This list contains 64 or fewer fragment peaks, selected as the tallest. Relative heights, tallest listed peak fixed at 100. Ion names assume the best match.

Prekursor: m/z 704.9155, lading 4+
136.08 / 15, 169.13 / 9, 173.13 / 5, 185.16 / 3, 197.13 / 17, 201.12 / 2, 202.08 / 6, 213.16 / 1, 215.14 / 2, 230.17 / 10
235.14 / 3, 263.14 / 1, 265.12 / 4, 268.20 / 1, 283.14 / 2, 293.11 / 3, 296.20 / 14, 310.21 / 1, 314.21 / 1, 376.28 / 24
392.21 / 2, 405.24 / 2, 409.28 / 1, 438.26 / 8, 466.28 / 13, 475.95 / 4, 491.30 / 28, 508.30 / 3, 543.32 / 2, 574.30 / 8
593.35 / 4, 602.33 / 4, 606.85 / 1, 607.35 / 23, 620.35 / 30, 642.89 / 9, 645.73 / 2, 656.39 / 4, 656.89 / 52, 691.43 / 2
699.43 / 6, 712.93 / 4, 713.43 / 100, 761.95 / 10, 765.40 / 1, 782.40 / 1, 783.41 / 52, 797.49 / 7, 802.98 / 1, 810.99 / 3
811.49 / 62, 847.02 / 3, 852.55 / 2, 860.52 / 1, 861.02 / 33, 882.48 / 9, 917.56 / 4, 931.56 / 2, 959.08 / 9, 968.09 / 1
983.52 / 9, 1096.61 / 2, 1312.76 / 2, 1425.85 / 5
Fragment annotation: 376.28 (y1) | 491.30 (y2) | 620.35 (y3) | 783.41 (y4) | 392.21 (y4(2+)) | 882.48 (y5) | 983.52 (y6) | 1096.61 (y7) | 574.30 (b3) | 931.56 (b4) | 466.28 (b4(2+)) | 543.32 (b6(2+)) | 607.35 (b7(2+)) | 1312.76 (b8) | 656.89 (b8(2+)) | 1425.85 (b9) | 713.43 (b9(2+)) | 761.95 (b10(2+)) | 811.49 (b11(2+)) | 861.02 (b12(2+)) | 917.56 (b13(2+)) | 968.09 (b14(2+)) | 602.33 (y3-18) | 765.40 (y4-18) | 802.98 (b11-17(2+)) | 959.08 (b14-18(2+)) | 169.13 (internal PV-28) | 173.13 (internal TV-28) | 185.16 (internal VL-28) | 197.13 (internal PV) | 201.12 (internal TV) | 213.16 (internal VL) | 215.14 (internal IT) | 235.14 (internal VY-28) | 263.14 (internal VY) | 265.12 (internal YE-28) | 283.14 (internal PGQ) | 293.11 (internal YE) | 296.20 (internal PVV) | 310.21 (internal VLP) | 314.21 (internal VIT) | 409.28 (internal VLPV) | 136.08 (Y immonium) | 230.17 (whole tag)
Peptide: [+229.1629]-TQDK[+229.1629]PGQVLPVVITVYEDK[+229.1629] (99%)
Modified residues: a TMT 6/10/11-plex tag on the N-terminus, a TMT 6/10/11-plex tag on K4 and a TMT 6/10/11-plex tag on K19 | Mass error: +0.9 ppm | Share of listed intensity explained: 89% | Precursor neutral mass: 2815.633 Da

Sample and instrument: Sample origin: Chryseobacterium sp. P567. Sample conditions: strain: WX1; material: cells; time: 24 h; medium: doxycycline degradation medium. The peptides come from proteins digested with trypsin. These are HCD spectra acquired on Orbitrap Exploris 480.